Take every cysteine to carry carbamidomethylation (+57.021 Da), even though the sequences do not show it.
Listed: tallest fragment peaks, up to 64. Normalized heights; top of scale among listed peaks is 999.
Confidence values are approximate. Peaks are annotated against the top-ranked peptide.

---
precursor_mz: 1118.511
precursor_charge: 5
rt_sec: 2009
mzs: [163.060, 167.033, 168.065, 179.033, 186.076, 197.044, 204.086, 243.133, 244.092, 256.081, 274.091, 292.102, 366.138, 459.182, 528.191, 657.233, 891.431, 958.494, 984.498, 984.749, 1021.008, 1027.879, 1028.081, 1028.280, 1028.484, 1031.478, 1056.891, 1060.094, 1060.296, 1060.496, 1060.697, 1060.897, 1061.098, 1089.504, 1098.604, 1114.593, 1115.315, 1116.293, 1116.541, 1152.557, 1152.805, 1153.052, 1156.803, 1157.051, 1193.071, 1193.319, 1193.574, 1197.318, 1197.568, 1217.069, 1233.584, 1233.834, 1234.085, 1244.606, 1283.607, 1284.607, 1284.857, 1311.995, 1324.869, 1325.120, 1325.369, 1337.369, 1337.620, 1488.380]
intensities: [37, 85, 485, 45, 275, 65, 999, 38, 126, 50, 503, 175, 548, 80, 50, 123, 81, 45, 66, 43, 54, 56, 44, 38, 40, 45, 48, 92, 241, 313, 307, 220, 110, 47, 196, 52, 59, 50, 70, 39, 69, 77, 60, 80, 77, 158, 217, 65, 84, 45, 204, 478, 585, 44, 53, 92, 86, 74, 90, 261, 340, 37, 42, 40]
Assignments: nothing assigned
Candidates: not identified
Neutral mass: 5587.519 Da

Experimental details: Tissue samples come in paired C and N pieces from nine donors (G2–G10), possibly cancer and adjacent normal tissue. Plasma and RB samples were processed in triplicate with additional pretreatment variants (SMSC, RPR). Enzymatic digestion was performed using trypsin. The data were collected using HCD fragmentation.